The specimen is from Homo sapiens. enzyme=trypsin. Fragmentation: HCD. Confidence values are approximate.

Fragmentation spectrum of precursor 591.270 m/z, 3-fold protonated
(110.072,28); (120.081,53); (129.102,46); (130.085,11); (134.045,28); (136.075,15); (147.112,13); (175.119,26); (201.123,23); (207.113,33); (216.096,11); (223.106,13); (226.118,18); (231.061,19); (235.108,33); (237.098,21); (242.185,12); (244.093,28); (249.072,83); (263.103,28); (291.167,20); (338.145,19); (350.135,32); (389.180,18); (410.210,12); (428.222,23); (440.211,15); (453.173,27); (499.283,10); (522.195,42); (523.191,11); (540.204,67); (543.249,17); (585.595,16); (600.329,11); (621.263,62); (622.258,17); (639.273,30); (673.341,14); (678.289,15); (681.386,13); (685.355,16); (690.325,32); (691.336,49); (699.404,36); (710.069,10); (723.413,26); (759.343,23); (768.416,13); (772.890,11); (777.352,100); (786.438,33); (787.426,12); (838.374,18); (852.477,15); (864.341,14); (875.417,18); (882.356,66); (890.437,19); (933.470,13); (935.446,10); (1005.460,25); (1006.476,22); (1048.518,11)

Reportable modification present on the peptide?
Yes. Present: acetylation on the N-terminus.

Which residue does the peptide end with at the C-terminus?
Lysine [K].

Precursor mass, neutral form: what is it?
A neutral mass of 1770.788 Da follows from (m/z − 1.00728) × 3.

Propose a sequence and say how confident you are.
[Acetyl]-GHTDSVQDISFDHSGK
Assignment confidence: high

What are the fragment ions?
y1 at 147.112, y3 at 291.167, y4 at 428.222, y5 at 543.249, y6 at 690.325, y7 at 777.352, y7^2 at 389.180, y8 at 890.437, y9 at 1005.460, b2 at 237.098, b3 at 338.145, b4 at 453.173, b5 at 540.204, b6 at 639.273, b8 at 882.356, y1-H2O at 129.102, y1-NH3 at 130.085, y4-H2O at 410.210, y7-H2O at 759.343, b5-H2O at 522.195, b6-H2O at 621.263, b8-H2O at 864.341, p-NH3^3 at 585.595, internal-IS at 201.123, internal-SF-CO at 207.113, internal-QD-CO at 216.096, internal-SF at 235.108, internal-QD at 244.093, internal-FD at 263.103, internal-SFD at 350.135, imm H at 110.072, imm F at 120.081

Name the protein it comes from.
Platelet-activating factor acetylhydrolase IB subunit beta (PAFAH1B1, P43034), residues 148 to 163.

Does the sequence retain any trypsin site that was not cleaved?
Zero missed sites.